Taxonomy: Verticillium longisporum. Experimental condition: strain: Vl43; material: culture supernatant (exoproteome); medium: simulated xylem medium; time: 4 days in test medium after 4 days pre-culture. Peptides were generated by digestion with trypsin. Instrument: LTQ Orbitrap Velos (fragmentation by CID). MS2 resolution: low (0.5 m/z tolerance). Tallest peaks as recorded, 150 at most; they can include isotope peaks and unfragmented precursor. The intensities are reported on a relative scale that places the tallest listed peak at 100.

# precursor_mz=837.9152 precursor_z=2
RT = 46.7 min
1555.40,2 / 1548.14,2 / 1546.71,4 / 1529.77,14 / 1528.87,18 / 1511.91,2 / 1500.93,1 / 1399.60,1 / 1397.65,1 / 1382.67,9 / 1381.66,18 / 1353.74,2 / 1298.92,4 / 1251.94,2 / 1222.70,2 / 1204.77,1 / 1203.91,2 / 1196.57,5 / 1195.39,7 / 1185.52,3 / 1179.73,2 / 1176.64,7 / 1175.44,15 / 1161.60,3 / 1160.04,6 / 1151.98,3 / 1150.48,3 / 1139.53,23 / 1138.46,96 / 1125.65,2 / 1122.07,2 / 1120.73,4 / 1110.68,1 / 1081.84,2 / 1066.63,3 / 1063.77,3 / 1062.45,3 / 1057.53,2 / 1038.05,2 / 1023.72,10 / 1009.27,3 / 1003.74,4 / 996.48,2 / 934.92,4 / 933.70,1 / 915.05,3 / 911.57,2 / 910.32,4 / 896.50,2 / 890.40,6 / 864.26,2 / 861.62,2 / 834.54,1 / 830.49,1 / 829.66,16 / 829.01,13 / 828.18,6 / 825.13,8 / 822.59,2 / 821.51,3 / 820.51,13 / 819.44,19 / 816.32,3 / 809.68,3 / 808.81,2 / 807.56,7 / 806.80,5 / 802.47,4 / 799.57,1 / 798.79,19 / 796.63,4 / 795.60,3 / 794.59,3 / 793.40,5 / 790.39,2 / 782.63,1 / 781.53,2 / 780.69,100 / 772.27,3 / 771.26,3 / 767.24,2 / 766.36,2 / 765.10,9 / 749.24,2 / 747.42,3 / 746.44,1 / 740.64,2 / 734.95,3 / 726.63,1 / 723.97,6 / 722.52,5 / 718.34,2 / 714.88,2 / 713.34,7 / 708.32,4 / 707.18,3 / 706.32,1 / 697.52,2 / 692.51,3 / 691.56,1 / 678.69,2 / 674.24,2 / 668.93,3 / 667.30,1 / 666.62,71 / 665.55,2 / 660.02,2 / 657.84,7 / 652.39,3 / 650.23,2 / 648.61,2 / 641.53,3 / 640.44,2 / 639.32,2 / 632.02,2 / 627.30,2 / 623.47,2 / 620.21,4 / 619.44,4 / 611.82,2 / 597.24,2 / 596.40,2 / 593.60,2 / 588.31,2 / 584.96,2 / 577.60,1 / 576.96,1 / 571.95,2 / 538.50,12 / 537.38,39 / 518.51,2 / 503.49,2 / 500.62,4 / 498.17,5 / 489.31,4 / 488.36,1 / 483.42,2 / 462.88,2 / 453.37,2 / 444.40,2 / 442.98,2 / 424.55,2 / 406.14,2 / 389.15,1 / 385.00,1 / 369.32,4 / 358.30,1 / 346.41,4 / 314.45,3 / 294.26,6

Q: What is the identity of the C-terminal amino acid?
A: That is lysine (K).

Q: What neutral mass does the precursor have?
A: (m/z − 1.00728) × 2 = 1673.816 Da.

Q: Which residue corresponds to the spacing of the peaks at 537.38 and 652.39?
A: gap=115.01; residue=aspartate (D); residue mass=115.03

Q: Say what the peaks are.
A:
294.26,y2 +FK
537.38,y4 +GW
652.39,y5 +D
1175.44,y11
666.62,y12++ +R
780.69,y14++ +ID
597.24,b5
910.32,b9
1023.72,b10 +L
1138.46,b11 +D
1195.39,b12 +G
1381.66,b13 +W
1528.87,b14 +F
747.42,y6-H2O
708.32,b7-NH3
829.01,p-H2O++
538.50,y4 M+1
1139.53,b11 M+1
1176.64,y11 M+1
1196.57,b12 M+1
1382.67,b13 M+1
1529.77,b14 M+1

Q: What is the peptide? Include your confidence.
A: DIDRPGAGQLDGWFK
Match confidence: high
Other possibilities: none in contention

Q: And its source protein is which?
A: Nucleoporin Nup188 N-terminal subdomain III domain-containing protein (BN1708_012362, A0A0G4L907), residues 90 to 104; number of other genes with the same peptide: 5.

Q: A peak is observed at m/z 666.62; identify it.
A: That's y12++ at m/z 666.62, in other words the last 12 residues (RPGAGQLDGWFK), charge 2+.